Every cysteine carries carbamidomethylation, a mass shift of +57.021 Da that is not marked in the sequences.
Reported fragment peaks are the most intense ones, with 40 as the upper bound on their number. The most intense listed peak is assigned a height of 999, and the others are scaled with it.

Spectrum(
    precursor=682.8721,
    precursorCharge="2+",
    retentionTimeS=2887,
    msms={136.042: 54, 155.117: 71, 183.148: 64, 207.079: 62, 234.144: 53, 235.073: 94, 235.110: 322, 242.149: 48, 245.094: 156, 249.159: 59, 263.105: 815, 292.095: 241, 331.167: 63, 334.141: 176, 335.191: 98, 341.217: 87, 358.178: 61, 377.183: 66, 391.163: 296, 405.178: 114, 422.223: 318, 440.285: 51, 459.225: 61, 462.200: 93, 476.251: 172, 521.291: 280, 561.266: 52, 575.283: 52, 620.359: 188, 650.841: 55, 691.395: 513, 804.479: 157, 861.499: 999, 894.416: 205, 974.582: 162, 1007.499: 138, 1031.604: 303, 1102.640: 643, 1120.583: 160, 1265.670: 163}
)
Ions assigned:
mz,ion
234.14,y2
335.19,y3
422.22,y4
521.29,y5
620.36,y6
691.40,y7
804.48,y8
861.50,y9
974.58,y10
1031.60,y11
1102.64,y12
1265.67,y13
263.11,b2
334.14,b3
391.16,b4
561.27,b6
245.09,b2-H2O
235.11,a2
207.08,internal-M(diox)A-CO
235.07,internal-M(diox)A
242.15,internal-AGL
292.10,internal-M(diox)AG
341.22,internal-GLGI
405.18,internal-M(diox)AGL
Plausible peptides:
#1 VM(diox)AGLGIAVVSTSK (prob. 90%)
PTMs: dioxidation on M2
Calculated monoisotopic mass: 1363.7381 Da
Mass error: -6.2 ppm
Bonds covered: 12 of 13
Order not fixed by the main ion series: S13-K14

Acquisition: The protein sample was treated with trypsin for digestion. Acquisition details: instrument Orbitrap Fusion Lumos, fragmentation HCD.